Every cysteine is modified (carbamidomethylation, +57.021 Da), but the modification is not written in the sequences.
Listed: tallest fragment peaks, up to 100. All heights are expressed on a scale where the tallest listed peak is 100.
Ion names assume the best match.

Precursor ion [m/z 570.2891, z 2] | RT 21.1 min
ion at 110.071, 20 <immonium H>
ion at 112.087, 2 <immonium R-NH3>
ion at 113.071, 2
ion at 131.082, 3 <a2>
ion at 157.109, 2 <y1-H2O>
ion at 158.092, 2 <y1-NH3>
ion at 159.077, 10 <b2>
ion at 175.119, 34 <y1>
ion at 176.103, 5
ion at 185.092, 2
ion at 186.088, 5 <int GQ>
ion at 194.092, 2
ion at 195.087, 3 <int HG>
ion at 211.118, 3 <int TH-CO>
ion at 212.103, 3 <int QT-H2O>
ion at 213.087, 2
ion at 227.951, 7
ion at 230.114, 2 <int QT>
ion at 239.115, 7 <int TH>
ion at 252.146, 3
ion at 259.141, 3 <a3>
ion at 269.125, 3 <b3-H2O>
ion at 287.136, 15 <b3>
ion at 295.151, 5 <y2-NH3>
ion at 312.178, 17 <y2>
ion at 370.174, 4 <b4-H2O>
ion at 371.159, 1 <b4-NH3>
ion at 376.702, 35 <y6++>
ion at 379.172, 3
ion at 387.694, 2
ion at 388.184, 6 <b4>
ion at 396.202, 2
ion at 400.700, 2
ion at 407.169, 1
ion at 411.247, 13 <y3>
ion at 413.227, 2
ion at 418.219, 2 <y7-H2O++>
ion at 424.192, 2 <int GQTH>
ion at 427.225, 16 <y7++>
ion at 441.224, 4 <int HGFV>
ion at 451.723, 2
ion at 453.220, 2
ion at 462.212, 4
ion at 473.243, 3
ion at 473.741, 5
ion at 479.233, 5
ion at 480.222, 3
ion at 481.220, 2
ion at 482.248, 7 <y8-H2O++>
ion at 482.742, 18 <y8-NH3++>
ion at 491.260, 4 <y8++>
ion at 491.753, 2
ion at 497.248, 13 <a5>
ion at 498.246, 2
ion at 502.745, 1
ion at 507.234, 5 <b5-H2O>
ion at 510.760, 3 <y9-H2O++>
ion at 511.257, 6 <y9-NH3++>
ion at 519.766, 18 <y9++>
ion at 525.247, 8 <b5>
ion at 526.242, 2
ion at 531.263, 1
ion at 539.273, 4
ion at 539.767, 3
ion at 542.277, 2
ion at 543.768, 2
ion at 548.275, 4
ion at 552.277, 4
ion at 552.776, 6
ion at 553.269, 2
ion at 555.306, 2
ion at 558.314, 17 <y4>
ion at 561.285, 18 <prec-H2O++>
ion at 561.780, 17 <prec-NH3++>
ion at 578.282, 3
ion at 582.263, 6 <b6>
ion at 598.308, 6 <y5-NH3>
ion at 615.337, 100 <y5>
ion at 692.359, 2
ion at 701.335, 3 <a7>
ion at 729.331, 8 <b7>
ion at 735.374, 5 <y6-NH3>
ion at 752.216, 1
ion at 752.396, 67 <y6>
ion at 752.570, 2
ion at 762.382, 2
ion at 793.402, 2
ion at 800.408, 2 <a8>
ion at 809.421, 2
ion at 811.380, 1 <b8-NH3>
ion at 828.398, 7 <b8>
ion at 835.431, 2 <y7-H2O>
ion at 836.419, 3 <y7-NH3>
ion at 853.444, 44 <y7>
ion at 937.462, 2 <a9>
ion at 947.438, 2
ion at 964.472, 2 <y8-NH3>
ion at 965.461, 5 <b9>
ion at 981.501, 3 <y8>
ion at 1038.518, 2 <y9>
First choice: TGQTHGFVHR
Probability: 0.99
PTMs: none | Formula: C49H74N18O14 | Theoretical neutral mass: 1138.5632 Da | Precursor error: +0.4 ppm | Explained intensity: 85% | Backbone bonds with an ion: 9 of 9 | Protein match: Carboxymethylenebutenolidase homolog (Cmbl, G5B709) | Location: 208-217 | Peptide ends: one end was not made by the enzyme | Stretches of unproven order: none

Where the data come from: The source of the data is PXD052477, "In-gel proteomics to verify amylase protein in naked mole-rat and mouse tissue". The study's record names Mus musculus and Heterocephalus glaber. Tissue homogenized in RIPA, SDS-PAGE, gel bands (22-65 kDa) excised, reduced, alkylated, trypsin digested, StageTip cleanup; nanoLC C18 on Orbitrap Exploris 480 with FAIMS (-40/-60 V), DDA top 12. Sample conditions: extract: in-gel tryptic digest. Digestion of the proteins employed trypsin. Measured on Orbitrap Exploris 480 (HCD).